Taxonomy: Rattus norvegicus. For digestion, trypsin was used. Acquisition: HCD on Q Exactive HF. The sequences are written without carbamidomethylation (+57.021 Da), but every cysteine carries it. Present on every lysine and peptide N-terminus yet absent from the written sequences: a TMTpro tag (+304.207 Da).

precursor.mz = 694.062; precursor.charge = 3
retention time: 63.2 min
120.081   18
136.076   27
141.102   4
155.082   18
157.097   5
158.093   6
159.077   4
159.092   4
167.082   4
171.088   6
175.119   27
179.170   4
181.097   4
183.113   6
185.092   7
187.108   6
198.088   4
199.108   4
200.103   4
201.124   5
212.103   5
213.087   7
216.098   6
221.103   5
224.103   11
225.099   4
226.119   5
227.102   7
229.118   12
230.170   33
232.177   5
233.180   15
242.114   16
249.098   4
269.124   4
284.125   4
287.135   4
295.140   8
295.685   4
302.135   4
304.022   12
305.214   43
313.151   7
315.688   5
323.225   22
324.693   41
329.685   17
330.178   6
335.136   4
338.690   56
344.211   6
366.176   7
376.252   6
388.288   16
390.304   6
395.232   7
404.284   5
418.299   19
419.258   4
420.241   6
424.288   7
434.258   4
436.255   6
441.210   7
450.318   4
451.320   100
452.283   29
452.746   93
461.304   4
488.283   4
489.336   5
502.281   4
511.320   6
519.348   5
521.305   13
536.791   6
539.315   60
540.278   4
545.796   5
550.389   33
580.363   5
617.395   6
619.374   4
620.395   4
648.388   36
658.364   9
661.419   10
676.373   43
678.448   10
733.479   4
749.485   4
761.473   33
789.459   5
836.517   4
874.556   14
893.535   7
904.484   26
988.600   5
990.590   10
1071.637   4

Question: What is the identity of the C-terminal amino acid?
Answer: Lysine [K].

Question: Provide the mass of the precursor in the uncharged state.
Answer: 2079.164 Da, the result of (m/z minus 1.00728) times 3.

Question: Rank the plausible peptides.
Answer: FSHIDVSPGSAQVK
Confidence: 0.99
Runners-up: n/a

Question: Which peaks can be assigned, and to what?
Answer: y1 451.320, y2 550.389, y3 678.448, y4 749.485, y5 836.517, y6 893.535, y7 990.590, b1 452.283, b2 539.315, b3 676.373, b3^2+ 338.690, b4 789.459, b4^2+ 395.232, b5 904.484, b5^2+ 452.746, b6^2+ 502.281, b7^2+ 545.796, y3-17 661.419, b2-18 521.305, b3-18 658.364, b3-18^2+ 329.685, b7-18^2+ 536.791, a1 424.288, a2 511.320, internal-PG 155.082, internal-SP-28 157.097, internal-SA 159.077, internal-SP-18 167.082, internal-SP 185.092, internal-VS 187.108, internal-GSA-18 198.088, internal-AQ 200.103, internal-ID-28 201.124, internal-GSA 216.098, internal-SPG-18 224.103, internal-SH 225.099, internal-ID 229.118, internal-SPG 242.114, internal-SAQ-18 269.124, internal-DVS-18 284.125, internal-SAQ 287.135, internal-DVS 302.135, internal-PGSA 313.151, internal-HID 366.176, internal-PGSAQ 441.210, internal-PGSAQV 540.278, imm(F) 120.081, cleaved tag 305.214

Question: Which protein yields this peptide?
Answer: Hemoglobin subunit alpha-1/2 (Hba1, P01946), residues 44 to 57; the same sequence is also encoded elsewhere (other genes: 5).

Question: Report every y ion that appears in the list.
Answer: y1, y2, y3, y4, y5, y6 and y7.